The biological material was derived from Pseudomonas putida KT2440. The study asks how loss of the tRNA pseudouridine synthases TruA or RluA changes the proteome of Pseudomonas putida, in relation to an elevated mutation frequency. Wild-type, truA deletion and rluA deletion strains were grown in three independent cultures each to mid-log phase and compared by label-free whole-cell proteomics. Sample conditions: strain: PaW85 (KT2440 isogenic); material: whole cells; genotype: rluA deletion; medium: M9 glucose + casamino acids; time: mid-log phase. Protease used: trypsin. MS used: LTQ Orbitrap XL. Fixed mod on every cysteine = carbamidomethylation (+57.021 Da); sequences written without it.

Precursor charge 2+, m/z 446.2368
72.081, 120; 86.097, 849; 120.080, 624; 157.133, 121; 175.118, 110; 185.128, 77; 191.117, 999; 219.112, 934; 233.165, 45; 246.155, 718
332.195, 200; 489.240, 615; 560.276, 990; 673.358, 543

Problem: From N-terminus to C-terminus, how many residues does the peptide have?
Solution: Residues: 9.

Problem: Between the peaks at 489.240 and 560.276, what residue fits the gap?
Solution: Peak-to-peak difference 71.036; matches alanine (A), residue mass 71.037.

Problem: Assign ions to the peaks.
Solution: 175.118 = y1 +R, 246.155 = y2 +A, 489.240 = y5 +GAD, 560.276 = y6 +A, 673.358 = y7 +L, 219.112 = b2 +AF, 332.195 = b3 +L, 191.117 = a2, 157.133 = int LA-CO, 185.128 = int LA, 86.097 = imm(L/I), 120.080 = imm(F)

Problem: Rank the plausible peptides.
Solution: AFLAGADAR
Reliability: 0.99
Alternatives: none in contention

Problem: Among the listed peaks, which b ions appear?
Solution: b2 and b3.